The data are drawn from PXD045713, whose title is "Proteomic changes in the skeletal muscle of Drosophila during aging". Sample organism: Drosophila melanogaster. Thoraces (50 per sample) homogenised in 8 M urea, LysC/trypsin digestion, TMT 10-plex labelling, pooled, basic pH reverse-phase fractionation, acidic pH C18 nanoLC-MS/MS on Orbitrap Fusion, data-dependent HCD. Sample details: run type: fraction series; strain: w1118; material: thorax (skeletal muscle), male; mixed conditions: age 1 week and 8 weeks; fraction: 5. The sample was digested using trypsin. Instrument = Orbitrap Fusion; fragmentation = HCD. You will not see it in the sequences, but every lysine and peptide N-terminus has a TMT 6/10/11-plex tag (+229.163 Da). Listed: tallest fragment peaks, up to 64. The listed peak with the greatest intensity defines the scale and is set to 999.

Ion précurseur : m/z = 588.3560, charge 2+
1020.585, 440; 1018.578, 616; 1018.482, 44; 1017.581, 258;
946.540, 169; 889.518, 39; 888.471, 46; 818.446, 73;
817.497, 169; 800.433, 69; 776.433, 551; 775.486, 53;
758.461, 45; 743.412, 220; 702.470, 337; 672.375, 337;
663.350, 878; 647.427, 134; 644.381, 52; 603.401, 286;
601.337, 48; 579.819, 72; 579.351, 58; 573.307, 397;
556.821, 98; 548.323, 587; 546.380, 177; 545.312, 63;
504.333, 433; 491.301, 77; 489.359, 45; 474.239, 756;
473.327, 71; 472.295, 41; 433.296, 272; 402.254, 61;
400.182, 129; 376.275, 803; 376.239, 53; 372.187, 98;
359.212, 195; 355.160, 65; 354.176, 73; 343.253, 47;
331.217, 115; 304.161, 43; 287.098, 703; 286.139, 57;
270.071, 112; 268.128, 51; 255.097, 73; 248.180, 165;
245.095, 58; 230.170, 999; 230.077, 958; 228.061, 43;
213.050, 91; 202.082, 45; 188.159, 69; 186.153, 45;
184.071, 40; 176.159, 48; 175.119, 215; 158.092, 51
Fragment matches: whole tag at 230.17 | y1 at 376.28 | b2 at 474.24 | y3 at 504.33 | b3 at 573.31 | y5 at 702.47 | b4 at 672.38 | y4 at 603.40 | y2 at 433.30 | b5 at 743.41 | b1 at 359.21 | y6 at 817.50 | a1 at 331.22 | b6 at 800.43 | a3 at 545.31 | prec-H2O++ at 579.35 | a4 at 644.38
Suggested sequence: EDVVAGK
Confidence: very high, 99%
Runners-up: none
PTMs: only the fixed ones | Elemental formula: C46[13C]8H92N10[15N]2O16 | Precursor mass error: +0.9 ppm | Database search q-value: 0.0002 | Taxon: Drosophila melanogaster | Neutral mass: 1174.697 Da | Order taken from the database: none